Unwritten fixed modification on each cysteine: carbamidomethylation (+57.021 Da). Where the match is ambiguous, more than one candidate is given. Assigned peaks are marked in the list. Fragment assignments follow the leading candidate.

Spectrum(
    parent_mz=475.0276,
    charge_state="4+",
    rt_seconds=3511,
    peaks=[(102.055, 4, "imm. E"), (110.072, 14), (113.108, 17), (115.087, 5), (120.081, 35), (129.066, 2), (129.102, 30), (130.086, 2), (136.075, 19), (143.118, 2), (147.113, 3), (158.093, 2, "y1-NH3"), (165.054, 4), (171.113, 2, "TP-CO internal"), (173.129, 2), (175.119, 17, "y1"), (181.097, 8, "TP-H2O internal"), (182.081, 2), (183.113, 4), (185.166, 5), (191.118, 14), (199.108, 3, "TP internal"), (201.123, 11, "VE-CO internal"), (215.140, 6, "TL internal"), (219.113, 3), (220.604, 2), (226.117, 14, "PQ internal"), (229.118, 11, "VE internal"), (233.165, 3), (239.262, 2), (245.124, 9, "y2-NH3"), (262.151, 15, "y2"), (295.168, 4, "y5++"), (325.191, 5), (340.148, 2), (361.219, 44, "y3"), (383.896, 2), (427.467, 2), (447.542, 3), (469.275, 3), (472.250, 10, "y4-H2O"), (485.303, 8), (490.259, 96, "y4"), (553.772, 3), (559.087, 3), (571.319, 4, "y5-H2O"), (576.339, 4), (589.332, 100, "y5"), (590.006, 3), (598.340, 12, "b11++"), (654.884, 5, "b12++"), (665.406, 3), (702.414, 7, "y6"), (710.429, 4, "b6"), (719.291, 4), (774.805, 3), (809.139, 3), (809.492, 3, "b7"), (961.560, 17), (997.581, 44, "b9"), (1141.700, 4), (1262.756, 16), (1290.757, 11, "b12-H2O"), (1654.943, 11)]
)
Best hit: TRKVPQVSTPTLVEVSR (very strong)
Monoisotopic mass: 1896.0793 Da; Precursor mass error: +1.1 ppm; Intensity explained: 63%; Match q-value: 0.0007; Protein match: Albumin (ALB, P02769); Location: 435-451; Stretches of unproven order: T1-Q6, S8-T9, P10-T11

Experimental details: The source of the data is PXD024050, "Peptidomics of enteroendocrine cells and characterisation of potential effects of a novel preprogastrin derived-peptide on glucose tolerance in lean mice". Sample species: Mus musculus. Undigested sample; no protease applied. Source instrument: Q Exactive.